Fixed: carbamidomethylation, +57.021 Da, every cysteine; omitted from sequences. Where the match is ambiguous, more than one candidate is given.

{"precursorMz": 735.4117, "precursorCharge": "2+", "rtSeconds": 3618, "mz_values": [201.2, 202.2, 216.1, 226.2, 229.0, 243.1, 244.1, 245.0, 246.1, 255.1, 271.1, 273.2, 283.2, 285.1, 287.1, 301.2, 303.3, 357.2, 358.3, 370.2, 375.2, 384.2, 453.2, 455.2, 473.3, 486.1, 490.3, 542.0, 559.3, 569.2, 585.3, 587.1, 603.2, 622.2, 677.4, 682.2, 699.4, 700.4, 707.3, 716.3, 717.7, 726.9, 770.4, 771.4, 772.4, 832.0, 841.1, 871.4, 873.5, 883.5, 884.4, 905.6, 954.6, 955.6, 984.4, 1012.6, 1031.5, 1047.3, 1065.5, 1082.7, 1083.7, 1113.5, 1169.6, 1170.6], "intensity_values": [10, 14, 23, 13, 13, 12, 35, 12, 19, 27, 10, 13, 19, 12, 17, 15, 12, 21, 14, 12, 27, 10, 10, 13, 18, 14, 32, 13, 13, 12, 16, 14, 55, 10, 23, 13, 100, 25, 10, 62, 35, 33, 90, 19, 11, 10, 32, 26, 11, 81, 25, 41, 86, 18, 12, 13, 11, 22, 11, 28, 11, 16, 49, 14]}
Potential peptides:
* GGSVSQALAPEAVKR (confidence 99%)
Modified residues: none; Elemental formula: C62H108N20O21; Intensity explained: 46%; Bond coverage: 9 of 14; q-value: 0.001; From protein: Aspartate-semialdehyde dehydrogenase (asd, Q04797); Residues: 75-89; Order not shown by the fragments: G1-S3, P10-E11, A12-V13, K14-R15
Annotated peaks: 202.2 -> b3, 273.2 -> a4, 283.2 -> b4-H2O, 285.1 -> y2-H2O, 301.2 -> b4, 303.3 -> y2, 370.2 -> b5-H2O, 384.2 -> y3-H2O, 455.2 -> y4-H2O, 473.3 -> y4, 542.0 -> y10 2+, 569.2 -> b7-H2O, 585.3 -> y5-NH3 or y11 2+, 587.1 -> b7, 699.4 -> y6, 770.4 -> y7, 883.5 -> y8, 884.4 -> y8 isotope, 954.6 -> y9, 955.6 -> y9 isotope, 1082.7 -> y10, 1083.7 -> y10 isotope, 1169.6 -> y11, 1170.6 -> y11 isotope

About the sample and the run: The biological source of the sample is Bacillus subtilis subsp. subtilis NCIB 3610 = ATCC 6051 = DSM 10. Sample conditions: strain: NCIB 3610; material: pellicle biofilm cells; time: 28 h. For digestion, trypsin was used. The fragmentation method was HCD. Fragment masses are of low resolution, good to about 0.5 m/z.